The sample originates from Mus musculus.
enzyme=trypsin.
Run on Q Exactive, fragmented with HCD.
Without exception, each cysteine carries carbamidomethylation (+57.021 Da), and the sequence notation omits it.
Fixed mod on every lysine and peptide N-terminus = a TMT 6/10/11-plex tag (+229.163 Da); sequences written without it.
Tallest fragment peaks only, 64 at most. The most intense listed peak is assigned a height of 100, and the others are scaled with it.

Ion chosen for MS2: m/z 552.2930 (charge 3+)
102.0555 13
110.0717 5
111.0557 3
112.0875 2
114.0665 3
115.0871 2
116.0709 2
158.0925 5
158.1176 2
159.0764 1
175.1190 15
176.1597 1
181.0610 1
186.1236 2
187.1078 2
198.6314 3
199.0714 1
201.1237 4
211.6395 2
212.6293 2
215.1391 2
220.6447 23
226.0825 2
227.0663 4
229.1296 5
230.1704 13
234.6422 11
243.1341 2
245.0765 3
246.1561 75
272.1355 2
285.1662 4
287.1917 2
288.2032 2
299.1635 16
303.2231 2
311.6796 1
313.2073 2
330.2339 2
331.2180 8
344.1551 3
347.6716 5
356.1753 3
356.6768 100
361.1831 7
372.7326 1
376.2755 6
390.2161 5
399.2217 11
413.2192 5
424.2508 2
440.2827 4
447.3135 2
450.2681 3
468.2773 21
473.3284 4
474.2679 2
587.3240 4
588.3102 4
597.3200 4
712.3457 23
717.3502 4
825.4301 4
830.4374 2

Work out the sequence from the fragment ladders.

The neutral mass of the precursor (m/z 552.2930, 3+) is 1653.857 Da.

y series, read from the C-terminus, starting from water plus a proton (19.018):
y1 175.1190: +156.1012 = R
y2 246.1561: +71.0371 = A
y3 361.1831: +115.0270 = D
y4 474.2679: +113.0848 = L/I
y5 588.3102: +114.0423 = N
y6 717.3502: +129.0400 = E
y7 830.4374: +113.0872 = L/I
Last y ion to whole peptide (MH+): 824.43 = a gap (residues unknown)

b series | from N-terminus | start H+ (1.007):
b1 331.2180: +330.2107 = T with the terminal +229.16
b2 468.2773: +137.0593 = H
b3 597.3200: +129.0427 = E
b4 712.3457: +115.0257 = D
b5 825.4301: +113.0844 = L/I

Assigned peptide THEDILENLDAR, theoretical mass 1653.853 Da. The ladders do not distinguish L from I.

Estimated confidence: 99%
Marked peaks:
y1: 175.1190
y2: 246.1561
y3: 361.1831
y4: 474.2679
y5: 588.3102
y6: 717.3502
y7: 830.4374
b1: 331.2180
b2: 468.2773
b2(2+): 234.6422
b3: 597.3200
b3(2+): 299.1635
b4: 712.3457
b4(2+): 356.6768
b5: 825.4301
b5(2+): 413.2192
y1-NH3: 158.0925
y2-NH3: 229.1296
y3-NH3: 344.1551
b2-H2O: 450.2681
b4-H2O(2+): 347.6716
a1: 303.2231
a2: 440.2827
int LE-CO: 215.1391
int ED-H2O: 227.0663
int LE: 243.1341
int ED: 245.0765
imm E: 102.0555
imm H: 110.0717
imm R-NH3: 112.0875
intact tag: 230.1704